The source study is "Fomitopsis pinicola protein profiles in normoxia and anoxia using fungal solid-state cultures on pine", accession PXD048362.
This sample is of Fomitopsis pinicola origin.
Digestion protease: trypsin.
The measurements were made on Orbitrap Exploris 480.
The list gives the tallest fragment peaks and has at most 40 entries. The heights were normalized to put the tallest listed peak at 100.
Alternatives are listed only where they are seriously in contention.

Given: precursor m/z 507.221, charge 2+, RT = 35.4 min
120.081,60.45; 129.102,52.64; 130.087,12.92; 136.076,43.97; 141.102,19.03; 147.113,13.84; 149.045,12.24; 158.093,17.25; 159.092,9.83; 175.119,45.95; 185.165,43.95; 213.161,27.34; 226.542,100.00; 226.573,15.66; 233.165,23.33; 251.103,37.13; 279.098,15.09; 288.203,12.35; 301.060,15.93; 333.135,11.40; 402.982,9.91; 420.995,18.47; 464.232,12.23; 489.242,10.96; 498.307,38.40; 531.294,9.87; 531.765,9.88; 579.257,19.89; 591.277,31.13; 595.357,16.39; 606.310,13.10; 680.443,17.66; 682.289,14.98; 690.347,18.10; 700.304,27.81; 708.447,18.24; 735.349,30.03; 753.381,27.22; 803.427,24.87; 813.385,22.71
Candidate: DYGVDASMR
Chance of being right: 98%
Matched intensity: 23%
Bond coverage: 4 of 8
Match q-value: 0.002
Order taken from the database: D1-Y2, G3-V4, A6-M8
Labelled peaks:
m/z 175.119: y1 +R
m/z 464.232: y4 +ASM
m/z 579.257: y5 +D
m/z 735.349: y7 +GV
m/z 279.098: b2 +DY
m/z 158.093: y1-NH3
m/z 251.103: a2
m/z 136.076: imm(Y)